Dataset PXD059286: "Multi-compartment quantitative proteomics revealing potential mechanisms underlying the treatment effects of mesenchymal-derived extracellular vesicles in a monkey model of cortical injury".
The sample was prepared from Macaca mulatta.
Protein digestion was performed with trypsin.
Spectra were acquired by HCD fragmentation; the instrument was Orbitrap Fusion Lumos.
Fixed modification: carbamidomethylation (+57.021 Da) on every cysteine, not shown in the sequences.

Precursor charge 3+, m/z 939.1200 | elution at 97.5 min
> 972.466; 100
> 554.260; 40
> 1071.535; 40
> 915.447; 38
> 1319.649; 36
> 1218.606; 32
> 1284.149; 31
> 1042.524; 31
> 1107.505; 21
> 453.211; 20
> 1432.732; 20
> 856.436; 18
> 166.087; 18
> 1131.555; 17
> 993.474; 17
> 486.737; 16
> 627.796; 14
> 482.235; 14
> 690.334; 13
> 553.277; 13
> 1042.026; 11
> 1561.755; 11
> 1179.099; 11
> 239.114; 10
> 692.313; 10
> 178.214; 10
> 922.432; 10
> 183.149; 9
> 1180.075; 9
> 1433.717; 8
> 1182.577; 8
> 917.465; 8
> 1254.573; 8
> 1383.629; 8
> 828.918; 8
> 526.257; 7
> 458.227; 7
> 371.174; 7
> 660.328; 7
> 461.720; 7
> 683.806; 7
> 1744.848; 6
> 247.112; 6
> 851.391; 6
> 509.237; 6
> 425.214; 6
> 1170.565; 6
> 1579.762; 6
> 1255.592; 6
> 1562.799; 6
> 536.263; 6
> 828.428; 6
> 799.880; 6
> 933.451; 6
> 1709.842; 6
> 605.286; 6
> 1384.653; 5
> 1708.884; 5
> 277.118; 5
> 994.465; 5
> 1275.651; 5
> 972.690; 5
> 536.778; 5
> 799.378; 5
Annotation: y3 = 425.214; y4 = 482.235; y5 = 553.277; y6 = 690.334; y8 = 915.447; y8++ = 458.227; y9 = 972.466; y9++ = 486.737; y10 = 1071.535; y10++ = 536.263; y11 = 1218.606; y12 = 1319.649; y12++ = 660.328; y13 = 1432.732; y14 = 1561.755; y21++ = 1131.555; b4 = 453.211; b5 = 554.260; b8 = 851.391; b9 = 922.432; b9++ = 461.720; b10 = 993.474; b11 = 1107.505; b12 = 1254.573; b12++ = 627.796; b13 = 1383.629; b13++ = 692.313; b15++ = 799.378; b16 = 1744.848; b13-NH3++ = 683.806; b15-H2O = 1579.762; parent-NH3+++ = 933.451; int. HT = 239.114; int. FE = 277.118; b15++ isotope = 799.880
Matches: {"DTVHTPEAAANFELTFVGPQHAGSYR": "confident, 99%"}
Modified residues: none
Theoretical neutral mass: 2814.3362 Da
Precursor mass error: +0.7 ppm
Intensity explained: 68%
Bonds covered: 17 of 25
Observed mass: 2814.338 Da